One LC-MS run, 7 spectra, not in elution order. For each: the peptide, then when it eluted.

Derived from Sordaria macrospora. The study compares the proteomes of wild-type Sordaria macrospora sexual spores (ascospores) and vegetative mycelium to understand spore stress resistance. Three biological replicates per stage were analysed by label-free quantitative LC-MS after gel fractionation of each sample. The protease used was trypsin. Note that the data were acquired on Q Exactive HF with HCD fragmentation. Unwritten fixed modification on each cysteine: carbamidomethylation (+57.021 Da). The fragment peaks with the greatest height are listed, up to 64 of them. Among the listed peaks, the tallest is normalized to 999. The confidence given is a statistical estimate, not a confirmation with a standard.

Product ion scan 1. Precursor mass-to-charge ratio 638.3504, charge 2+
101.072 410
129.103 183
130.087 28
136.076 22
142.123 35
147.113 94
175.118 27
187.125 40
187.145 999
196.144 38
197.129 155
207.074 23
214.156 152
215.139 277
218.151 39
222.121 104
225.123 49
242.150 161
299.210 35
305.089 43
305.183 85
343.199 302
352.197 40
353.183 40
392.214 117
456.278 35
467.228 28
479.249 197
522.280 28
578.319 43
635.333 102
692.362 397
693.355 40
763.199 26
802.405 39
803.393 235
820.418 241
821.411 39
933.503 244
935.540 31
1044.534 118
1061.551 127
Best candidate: TIQLQGGVSSSAK 0.99
Peak annotations: 147.113 [y1], 218.151 [y2], 305.183 [y3], 392.214 [y4], 479.249 [y5], 578.319 [y6], 635.333 [y7], 692.362 [y8], 820.418 [y9], 933.503 [y10], 1061.551 [y11], 215.139 [b2], 343.199 [b3], 456.278 [b4], 129.103 [y1-H2O], 130.087 [y1-NH3], 802.405 [y9-H2O], 803.393 [y9-NH3], 1044.534 [y11-NH3], 522.280 [y11-H2O(2+)], 197.129 [b2-H2O], 187.145 [a2], 214.156 [internal IQ-CO], 242.150 [internal IQ], 101.072 [Imm-Q]
RT (min): 19.8

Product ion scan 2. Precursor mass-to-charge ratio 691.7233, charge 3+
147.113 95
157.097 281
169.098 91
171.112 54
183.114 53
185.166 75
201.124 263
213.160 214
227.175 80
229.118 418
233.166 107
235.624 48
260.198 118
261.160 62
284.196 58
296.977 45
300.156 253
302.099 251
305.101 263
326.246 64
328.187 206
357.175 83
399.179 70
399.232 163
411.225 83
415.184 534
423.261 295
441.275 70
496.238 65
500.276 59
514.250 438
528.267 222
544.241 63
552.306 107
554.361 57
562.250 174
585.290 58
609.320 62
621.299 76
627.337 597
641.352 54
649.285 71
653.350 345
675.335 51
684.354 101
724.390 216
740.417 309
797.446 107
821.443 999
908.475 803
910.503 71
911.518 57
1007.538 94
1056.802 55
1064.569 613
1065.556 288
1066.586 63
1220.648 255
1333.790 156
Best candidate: LDADIVILGVGVSPATEYLK 0.99
Peak annotations: 147.113 [y1], 260.198 [y2], 423.261 [y3], 552.306 [y4], 653.350 [y5], 724.390 [y6], 821.443 [y7], 411.225 [y7(2+)], 908.475 [y8], 1007.538 [y9], 1064.569 [y10], 1220.648 [y12], 229.118 [b2], 300.156 [b3], 415.184 [b4], 528.267 [b5], 627.337 [b6], 740.417 [b7], 609.320 [b6-H2O], 201.124 [a2], 500.276 [a5], 157.097 [internal GV], 169.098 [internal PA], 171.112 [internal LG], 185.166 [internal IV-CO], 213.160 [internal IV], 227.175 [internal IL], 284.196 [internal ILG], 302.099 [internal DAD], 326.246 [internal IVI], 328.187 [internal DIV], 441.275 [internal DIVI], 562.250 [internal PATEY], 675.335 [internal PATEYL]
RT (min): 79.4

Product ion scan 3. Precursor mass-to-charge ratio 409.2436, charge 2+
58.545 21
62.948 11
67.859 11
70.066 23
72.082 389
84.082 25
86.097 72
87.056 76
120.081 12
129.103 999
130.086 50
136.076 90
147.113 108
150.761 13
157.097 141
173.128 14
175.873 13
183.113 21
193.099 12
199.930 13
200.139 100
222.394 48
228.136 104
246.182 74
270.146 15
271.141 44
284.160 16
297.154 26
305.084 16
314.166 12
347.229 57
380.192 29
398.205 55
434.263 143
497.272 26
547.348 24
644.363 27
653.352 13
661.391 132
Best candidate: GVNLSTVK 0.99
Peak annotations: 147.113 [y1], 246.182 [y2], 347.229 [y3], 434.263 [y4], 547.348 [y5], 661.391 [y6], 157.097 [b2], 271.141 [b3], 130.086 [y1-NH3], 644.363 [y6-NH3], 129.103 [a2], 200.139 [internal NL-CO], 228.136 [internal NL], 72.082 [Imm-V], 84.082 [Imm-K-NH3], 86.097 [Imm-L/I], 87.056 [Imm-N]
RT (min): 17.9

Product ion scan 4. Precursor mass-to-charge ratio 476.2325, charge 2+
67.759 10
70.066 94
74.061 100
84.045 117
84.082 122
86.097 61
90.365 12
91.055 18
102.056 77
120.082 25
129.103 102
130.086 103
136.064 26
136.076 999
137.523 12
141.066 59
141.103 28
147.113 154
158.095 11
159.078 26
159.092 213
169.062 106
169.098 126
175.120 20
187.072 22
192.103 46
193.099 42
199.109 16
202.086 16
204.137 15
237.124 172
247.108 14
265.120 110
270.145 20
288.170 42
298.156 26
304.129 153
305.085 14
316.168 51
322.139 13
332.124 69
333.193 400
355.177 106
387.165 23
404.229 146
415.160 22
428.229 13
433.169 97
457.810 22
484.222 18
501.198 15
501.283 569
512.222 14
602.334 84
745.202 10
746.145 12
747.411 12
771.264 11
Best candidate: EGYTPAWK 0.99
Peak annotations: 147.113 [y1], 333.193 [y2], 404.229 [y3], 501.283 [y4], 602.334 [y5], 187.072 [b2], 129.103 [y1-H2O], 130.086 [y1-NH3], 316.168 [y2-NH3], 169.062 [b2-H2O], 332.124 [b3-H2O], 433.169 [b4-H2O], 102.056 [a1], 159.078 [a2], 322.139 [a3], 141.103 [internal PA-CO], 169.098 [internal PA], 199.109 [internal TP], 237.124 [internal YT-CO], 247.108 [internal YT-H2O], 265.120 [internal YT], 270.145 [internal TPA], 355.177 [internal PAW], 70.066 [Imm-P], 74.061 [Imm-T], 84.045 [Imm-E-H2O], 84.082 [Imm-K-NH3], 136.076 [Imm-Y], 159.092 [Imm-W]
RT (min): 23.3

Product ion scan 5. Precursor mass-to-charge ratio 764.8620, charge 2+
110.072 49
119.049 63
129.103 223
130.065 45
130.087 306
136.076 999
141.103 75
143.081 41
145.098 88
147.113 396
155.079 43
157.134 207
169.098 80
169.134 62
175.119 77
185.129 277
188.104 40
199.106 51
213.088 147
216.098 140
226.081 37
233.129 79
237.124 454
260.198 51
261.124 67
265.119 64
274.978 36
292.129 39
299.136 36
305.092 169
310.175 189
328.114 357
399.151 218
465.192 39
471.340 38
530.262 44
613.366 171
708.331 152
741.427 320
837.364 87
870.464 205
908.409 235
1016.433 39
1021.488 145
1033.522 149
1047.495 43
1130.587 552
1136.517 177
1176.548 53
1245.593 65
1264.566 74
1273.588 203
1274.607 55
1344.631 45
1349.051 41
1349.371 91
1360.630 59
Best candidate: APDDPYEGAPVLER 0.90
Peak annotations: 175.119 [y1], 613.366 [y5], 741.427 [y7], 870.464 [y8], 1033.522 [y9], 1130.587 [y10], 1245.593 [y11], 1360.630 [y12], 169.098 [b2], 399.151 [b4], 141.103 [a2], 328.114 [internal PDD], 136.076 [Imm-Y]
RT (min): 36.0

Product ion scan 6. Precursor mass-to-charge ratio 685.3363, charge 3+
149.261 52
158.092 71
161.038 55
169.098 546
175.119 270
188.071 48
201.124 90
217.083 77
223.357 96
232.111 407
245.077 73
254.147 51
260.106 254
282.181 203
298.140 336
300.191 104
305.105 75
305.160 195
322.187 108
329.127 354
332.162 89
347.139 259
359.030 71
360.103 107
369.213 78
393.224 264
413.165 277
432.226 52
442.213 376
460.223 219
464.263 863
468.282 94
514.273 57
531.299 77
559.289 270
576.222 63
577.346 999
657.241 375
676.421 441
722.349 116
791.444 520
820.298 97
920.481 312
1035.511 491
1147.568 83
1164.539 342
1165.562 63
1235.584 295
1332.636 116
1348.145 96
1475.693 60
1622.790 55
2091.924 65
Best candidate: CVSLVYPAEDEDVIAAFR 0.99
Peak annotations: 175.119 [y1], 322.187 [y2], 393.224 [y3], 464.263 [y4], 577.346 [y5], 676.421 [y6], 791.444 [y7], 920.481 [y8], 1035.511 [y9], 1164.539 [y10], 1235.584 [y11], 1332.636 [y12], 260.106 [b2], 347.139 [b3], 460.223 [b4], 559.289 [b5], 722.349 [b6], 158.092 [y1-NH3], 305.160 [y2-NH3], 329.127 [b3-H2O], 442.213 [b4-H2O], 232.111 [a2], 432.226 [a4], 531.299 [a5], 169.098 [internal PA], 201.124 [internal SL], 217.083 [internal ED-CO], 245.077 [internal ED], 282.181 [internal VSL-H2O], 298.140 [internal PAE], 300.191 [internal VSL], 332.162 [internal YPA], 360.103 [internal DED], 413.165 [internal PAED], 657.241 [internal PAEDED]
RT (min): 71.6

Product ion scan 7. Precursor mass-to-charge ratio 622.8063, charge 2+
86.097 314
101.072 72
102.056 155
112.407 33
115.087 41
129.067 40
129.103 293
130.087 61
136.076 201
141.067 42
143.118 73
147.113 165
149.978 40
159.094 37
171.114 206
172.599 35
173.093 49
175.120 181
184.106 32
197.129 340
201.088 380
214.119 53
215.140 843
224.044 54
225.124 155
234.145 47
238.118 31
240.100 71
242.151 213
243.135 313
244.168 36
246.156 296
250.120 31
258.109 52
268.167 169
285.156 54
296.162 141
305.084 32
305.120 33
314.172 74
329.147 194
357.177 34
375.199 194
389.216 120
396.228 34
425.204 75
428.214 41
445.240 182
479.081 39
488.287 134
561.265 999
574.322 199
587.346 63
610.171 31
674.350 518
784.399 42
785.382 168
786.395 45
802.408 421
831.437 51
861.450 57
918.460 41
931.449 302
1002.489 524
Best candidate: ELAEQIGEEAR 0.90
Peak annotations: 175.120 [y1], 246.156 [y2], 375.199 [y3], 561.265 [y5], 674.350 [y6], 802.408 [y7], 931.449 [y8], 1002.489 [y9], 243.135 [b2], 314.172 [b3], 784.399 [y7-H2O], 785.382 [y7-NH3], 225.124 [b2-H2O], 296.162 [b3-H2O], 425.204 [b4-H2O], 102.056 [a1], 215.140 [a2], 143.118 [internal IG-CO], 171.114 [internal IG], 173.093 [internal AE-CO], 201.088 [internal AE], 240.100 [internal EQ-H2O], 242.151 [internal QI], 258.109 [internal EQ], 329.147 [internal AEQ], 428.214 [internal EQIG], 86.097 [Imm-L/I], 101.072 [Imm-Q]
RT (min): 23.7